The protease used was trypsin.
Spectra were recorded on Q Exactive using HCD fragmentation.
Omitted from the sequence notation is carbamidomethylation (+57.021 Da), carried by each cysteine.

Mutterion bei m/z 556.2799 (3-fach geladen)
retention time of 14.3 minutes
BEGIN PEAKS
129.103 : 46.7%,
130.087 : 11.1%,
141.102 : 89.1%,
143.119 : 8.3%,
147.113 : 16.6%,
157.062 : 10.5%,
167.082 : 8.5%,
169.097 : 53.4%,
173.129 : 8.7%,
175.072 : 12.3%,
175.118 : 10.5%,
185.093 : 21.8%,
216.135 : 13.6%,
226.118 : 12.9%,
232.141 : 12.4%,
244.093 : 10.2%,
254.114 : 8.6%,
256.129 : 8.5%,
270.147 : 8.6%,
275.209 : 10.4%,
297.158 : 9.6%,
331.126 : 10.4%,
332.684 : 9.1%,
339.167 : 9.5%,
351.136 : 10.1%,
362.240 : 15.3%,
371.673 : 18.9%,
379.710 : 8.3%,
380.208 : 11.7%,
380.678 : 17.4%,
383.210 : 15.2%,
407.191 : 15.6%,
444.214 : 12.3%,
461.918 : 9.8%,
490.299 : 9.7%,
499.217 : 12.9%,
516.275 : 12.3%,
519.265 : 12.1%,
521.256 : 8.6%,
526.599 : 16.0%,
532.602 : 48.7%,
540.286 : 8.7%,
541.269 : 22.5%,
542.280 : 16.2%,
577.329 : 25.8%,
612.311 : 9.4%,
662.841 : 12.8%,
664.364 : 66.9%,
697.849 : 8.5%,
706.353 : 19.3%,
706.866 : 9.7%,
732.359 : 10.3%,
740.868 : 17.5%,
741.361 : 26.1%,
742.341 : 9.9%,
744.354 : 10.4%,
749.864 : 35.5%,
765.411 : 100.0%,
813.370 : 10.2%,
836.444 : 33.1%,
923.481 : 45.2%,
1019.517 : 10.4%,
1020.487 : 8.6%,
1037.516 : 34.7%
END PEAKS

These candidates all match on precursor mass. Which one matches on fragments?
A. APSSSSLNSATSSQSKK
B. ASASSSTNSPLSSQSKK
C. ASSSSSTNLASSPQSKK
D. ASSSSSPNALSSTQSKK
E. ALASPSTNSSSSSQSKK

Choose A, APSSSSLNSATSSQSKK. Count the b and y ions that match: 19 for A, 7 for B, 4 for C, 6 for D and 7 for E.

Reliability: 99%
Fragment assignments: 147.113 (y1), 275.209 (y2), 362.240 (y3), 490.299 (y4), 577.329 (y5), 664.364 (y6), 332.684 (y6^2), 765.411 (y7), 383.210 (y7^2), 836.444 (y8), 923.481 (y9), 1037.516 (y10), 519.265 (y10^2), 662.841 (y13^2), 706.353 (y14^2), 749.864 (y15^2), 532.602 (y16^3), 169.097 (b2), 256.129 (b3), 744.354 (b8), 129.103 (y1-H2O), 130.087 (y1-NH3), 1019.517 (y10-H2O), 1020.487 (y10-NH3), 697.849 (y14-NH3^2), 740.868 (y15-H2O^2), 741.361 (y15-NH3^2), 499.217 (b6-H2O), 813.370 (b9-H2O), 141.102 (a2), 157.062 (SS-H2O internal), 167.082 (PS-H2O internal), 175.072 (SS internal), 185.093 (PS internal), 216.135 (SK internal)